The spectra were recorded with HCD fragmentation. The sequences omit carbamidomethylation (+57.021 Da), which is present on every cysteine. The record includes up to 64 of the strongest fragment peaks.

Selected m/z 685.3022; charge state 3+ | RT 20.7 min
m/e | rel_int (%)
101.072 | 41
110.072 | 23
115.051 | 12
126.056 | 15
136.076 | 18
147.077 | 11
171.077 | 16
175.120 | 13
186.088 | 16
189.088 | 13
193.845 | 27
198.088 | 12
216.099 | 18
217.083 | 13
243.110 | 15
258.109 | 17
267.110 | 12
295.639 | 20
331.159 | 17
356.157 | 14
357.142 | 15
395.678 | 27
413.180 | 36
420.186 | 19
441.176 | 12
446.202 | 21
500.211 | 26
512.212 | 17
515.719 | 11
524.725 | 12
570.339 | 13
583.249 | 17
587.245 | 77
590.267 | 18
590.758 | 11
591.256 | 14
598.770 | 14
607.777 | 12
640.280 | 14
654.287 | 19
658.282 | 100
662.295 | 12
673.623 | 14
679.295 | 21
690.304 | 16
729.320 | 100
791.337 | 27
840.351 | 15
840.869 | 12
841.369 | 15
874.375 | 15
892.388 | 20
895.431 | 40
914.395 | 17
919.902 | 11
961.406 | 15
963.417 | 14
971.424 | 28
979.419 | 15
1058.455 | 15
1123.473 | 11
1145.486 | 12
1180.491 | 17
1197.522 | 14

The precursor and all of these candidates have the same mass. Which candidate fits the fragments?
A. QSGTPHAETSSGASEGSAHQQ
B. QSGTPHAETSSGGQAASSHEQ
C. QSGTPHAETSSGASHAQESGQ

QSGTPHAETSSGGQAASSHEQ, candidate B. The b and y ion matches total 9 for A, 15 for B and 9 for C.

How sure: 0.99
Fragment annotation: a1 (101.07), immonium H (110.07), internal GG (115.05), y1 (147.08), internal TS-H2O (171.08), internal GQ (186.09), internal TS (189.09), b2-H2O (198.09), b2 (216.10), internal GGQ (243.11), y2-H2O (258.11), internal HE (267.11), b6-H2O++ (295.64), b7-H2O++ (331.16), b4-H2O (356.16), b4-NH3 (357.14), b8-H2O++ (395.68), y3 (413.18), y8-H2O++ (420.19), internal SSHE (441.18), b9-H2O++ (446.20), y4 (500.21), y5 (587.25), b6-H2O (590.27), b6-NH3 (591.26), b14-H2O++ (654.29), y6 (658.28), b7-NH3 (662.30), precursor-H2O+++ (679.30), b15-NH3++ (690.30), y7 (729.32), b8-NH3 (791.34), y8-NH3 (840.35), y17++ (840.87), y17++ iso1 (841.37), b9-NH3 (892.39), y9 (914.40), y19++ (919.90), y20++ (963.42), y10 (971.42), b10-NH3 (979.42), y11 (1058.46), b12-NH3 (1123.47), y12 (1145.49), b13-NH3 (1180.49), b13 (1197.52)